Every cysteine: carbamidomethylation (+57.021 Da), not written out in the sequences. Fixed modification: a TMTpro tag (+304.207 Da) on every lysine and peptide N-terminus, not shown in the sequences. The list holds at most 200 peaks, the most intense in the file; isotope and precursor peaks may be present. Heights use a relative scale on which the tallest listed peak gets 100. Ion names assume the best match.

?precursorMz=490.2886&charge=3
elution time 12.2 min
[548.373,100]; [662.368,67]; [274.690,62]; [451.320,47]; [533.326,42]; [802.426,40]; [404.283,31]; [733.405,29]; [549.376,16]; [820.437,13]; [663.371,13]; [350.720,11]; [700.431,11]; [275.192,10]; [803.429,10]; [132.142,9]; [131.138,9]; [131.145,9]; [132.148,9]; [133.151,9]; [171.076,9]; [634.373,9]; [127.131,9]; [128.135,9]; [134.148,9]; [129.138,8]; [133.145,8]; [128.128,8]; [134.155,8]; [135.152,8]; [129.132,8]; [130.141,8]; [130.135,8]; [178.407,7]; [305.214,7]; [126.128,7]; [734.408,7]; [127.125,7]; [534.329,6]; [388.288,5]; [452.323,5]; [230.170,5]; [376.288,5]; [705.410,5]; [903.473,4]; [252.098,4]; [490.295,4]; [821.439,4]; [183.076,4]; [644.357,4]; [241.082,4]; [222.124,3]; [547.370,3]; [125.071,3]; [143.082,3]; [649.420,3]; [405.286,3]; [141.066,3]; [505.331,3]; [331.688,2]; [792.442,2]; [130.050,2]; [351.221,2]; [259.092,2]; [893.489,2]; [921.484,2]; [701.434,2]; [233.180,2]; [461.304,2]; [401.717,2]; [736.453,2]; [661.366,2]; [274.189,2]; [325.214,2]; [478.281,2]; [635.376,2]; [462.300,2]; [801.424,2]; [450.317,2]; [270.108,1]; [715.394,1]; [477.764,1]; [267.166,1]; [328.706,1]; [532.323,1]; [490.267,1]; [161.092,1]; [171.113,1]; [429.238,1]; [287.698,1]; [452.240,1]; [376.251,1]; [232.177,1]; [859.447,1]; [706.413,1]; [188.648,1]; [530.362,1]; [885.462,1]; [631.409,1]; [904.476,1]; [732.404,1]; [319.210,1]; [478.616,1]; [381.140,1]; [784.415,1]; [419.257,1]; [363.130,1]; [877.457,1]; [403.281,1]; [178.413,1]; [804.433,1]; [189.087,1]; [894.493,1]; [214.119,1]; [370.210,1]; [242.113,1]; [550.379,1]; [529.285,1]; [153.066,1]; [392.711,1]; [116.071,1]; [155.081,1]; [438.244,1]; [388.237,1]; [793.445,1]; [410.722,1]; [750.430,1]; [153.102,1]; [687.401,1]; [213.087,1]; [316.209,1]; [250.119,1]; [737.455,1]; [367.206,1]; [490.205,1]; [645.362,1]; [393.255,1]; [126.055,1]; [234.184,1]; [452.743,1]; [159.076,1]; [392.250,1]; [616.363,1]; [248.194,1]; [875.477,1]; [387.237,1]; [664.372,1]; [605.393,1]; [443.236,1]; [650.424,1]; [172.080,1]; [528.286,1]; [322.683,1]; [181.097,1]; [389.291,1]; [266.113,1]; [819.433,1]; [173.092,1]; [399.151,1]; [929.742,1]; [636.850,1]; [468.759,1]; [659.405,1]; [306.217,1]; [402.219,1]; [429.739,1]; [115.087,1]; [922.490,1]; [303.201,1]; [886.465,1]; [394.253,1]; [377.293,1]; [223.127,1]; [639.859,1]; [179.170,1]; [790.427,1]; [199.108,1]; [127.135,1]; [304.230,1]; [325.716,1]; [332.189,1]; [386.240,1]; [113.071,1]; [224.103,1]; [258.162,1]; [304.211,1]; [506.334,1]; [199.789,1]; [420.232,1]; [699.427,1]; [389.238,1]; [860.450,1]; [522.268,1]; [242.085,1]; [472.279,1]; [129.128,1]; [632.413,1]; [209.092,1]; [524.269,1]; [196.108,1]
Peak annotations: y1 at 451.320, y2 at 548.373, y2++ at 274.690, y3 at 649.420, y3++ at 325.214, y4 at 736.453, b1 at 404.283, b2 at 533.326, b3 at 662.368, b4 at 733.405, b5 at 820.437, b6 at 921.484, y2-H2O at 530.362, y3-H2O at 631.409, y3-H2O++ at 316.209, b3-H2O at 644.357, b4-H2O at 715.394, b5-H2O at 802.426, b6-H2O at 903.473, a1 at 376.288, a2 at 505.331, a3 at 634.373, a4 at 705.410, a5 at 792.442, a6 at 893.489, internal AS-H2O at 141.066, internal AS at 159.076, internal ST-CO at 161.092, internal ST-H2O at 171.076, internal TP-CO at 171.113, internal TP-H2O at 181.097, internal ST at 189.087, internal TP at 199.108, internal EE-H2O at 241.082, internal EE at 259.092, whole tag at 305.214, reporter ion at 126.128, reporter ion at 127.125, reporter ion at 127.131, reporter ion at 127.135, reporter ion at 128.128, reporter ion at 128.135, reporter ion at 129.128, reporter ion at 129.132, reporter ion at 129.138, reporter ion at 130.135, reporter ion at 130.141, reporter ion at 131.138, reporter ion at 131.145, reporter ion at 132.142, reporter ion at 132.148, reporter ion at 133.145, reporter ion at 133.151, reporter ion at 134.148, reporter ion at 134.155, reporter ion at 135.152, internal ST-H2O M+1 at 172.080, internal EE-H2O M+1 at 242.085, y2++ M+1 at 275.192, whole tag M+1 at 306.217, y3++ M+1 at 325.716, a1 M+1 at 377.293, b1 M+1 at 405.286, y1 M+1 at 452.323, a2 M+1 at 506.334, b2 M+1 at 534.329, y2 M+1 at 549.376, y2 M+2 at 550.379, y3-H2O M+1 at 632.413, a3 M+1 at 635.376, b3-H2O M+1 at 645.362, y3 M+1 at 650.424, b3 M+1 at 663.371, b3 M+2 at 664.372, a4 M+1 at 706.413, b4 M+1 at 734.408, y4 M+1 at 737.455, a5 M+1 at 793.445, b5-H2O M+1 at 803.429, b5-H2O M+2 at 804.433, b5 M+1 at 821.439, a6 M+1 at 894.493, b6-H2O M+1 at 904.476, b6 M+1 at 922.490
Proposed peptide: VEEASTPK 99%
Mods: only the fixed ones
Formula: C52[13C]14H111N11[15N]4O21
Matched intensity: 84%
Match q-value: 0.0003
Source protein: Atrophin-1 (ATN1, P54259)
Residues: 59-66
Order not fixed by the main ion series: none

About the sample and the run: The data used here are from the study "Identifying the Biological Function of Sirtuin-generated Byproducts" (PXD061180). The material is from Homo sapiens. Experimental condition: strain: HCT116; material: cell lysate; extract: soluble fraction after 48-58 °C heat gradient; multiplexed treatments: water control, O-acetyl-ADP-ribose, ADP-ribose, nicotinamide, NAD, AMP (1 mM each). Protease used: trypsin. MS2 spectra: HCD, acquired on Orbitrap Fusion Lumos.